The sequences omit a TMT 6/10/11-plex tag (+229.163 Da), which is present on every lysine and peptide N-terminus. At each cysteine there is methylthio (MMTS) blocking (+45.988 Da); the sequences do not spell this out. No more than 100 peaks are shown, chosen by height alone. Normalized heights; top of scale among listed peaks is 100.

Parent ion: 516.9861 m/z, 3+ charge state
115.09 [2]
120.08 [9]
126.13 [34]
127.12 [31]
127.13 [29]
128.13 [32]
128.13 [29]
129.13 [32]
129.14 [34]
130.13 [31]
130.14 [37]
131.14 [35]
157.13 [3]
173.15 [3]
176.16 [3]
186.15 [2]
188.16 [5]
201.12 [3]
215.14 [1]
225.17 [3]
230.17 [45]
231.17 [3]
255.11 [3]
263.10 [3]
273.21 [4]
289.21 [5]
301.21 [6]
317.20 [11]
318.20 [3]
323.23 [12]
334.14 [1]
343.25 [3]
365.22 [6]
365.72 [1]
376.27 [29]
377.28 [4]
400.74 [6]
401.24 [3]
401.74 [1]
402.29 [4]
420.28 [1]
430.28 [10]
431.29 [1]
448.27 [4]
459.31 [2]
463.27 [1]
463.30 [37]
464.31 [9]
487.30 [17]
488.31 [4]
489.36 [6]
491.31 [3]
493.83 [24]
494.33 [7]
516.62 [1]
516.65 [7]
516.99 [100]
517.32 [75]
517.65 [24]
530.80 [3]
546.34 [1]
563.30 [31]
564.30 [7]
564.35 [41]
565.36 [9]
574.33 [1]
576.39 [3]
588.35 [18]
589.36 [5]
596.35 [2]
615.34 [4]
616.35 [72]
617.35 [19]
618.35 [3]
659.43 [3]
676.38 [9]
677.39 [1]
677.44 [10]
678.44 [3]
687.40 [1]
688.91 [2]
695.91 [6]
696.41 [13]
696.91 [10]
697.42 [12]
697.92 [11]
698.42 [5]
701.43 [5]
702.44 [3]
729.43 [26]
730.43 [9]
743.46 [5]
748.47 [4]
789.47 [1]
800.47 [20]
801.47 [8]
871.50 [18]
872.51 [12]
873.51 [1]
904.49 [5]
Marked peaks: 376.27 (y1 +K) | 489.36 (y2 +L) | 323.23 (y3^2+ +R) | 493.83 (y6^2+ +IID) | 301.21 (b1 +A) | 448.27 (b2 +F) | 563.30 (b3 +D) | 676.38 (b4 +I) | 789.47 (b5 +I) | 904.49 (b6 +D) | 530.80 (b7^2+ +R) | 743.46 (y4-17) | 273.21 (a1) | 420.28 (a2) | 516.99 (parent^3+) | 120.08 (Imm-F) | 230.17 (intact tag) | 126.13 (reporter) | 127.12 (reporter) | 127.13 (reporter) | 128.13 (reporter) | 128.13 (reporter) | 129.13 (reporter) | 129.14 (reporter) | 130.13 (reporter) | 130.14 (reporter) | 131.14 (reporter) | 231.17 (intact tag M+1) | 377.28 (y1 M+1) | 494.33 (y6^2+ M+1) | 517.32 (parent^3+ M+1) | 517.65 (parent^3+ M+2) | 564.30 (b3 M+1) | 677.39 (b4 M+1)
What it could be:
* AFDIIDRLK | very strong, 99%
Precursor error: -4.9 ppm | Backbone bonds with an ion: 8 of 8 | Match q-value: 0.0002 | Observed mass: 1547.936 Da
Likely also present: SLGEIAALTSK, charge 3, m/z 516.65; its peaks: 430.28 (b2) | 463.30 (y2) | 487.30 (b3) | 564.35 (y3) | 616.35 (b4) | 677.44 (y4) | 729.43 (b5) | 748.47 (y5) | 800.47 (b6) | 871.50 (b7)

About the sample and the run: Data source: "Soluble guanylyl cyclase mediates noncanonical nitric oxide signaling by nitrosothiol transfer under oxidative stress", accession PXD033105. The study covers Mus musculus and Rattus norvegicus. Protease: trypsin. Instrument = Q Exactive HF.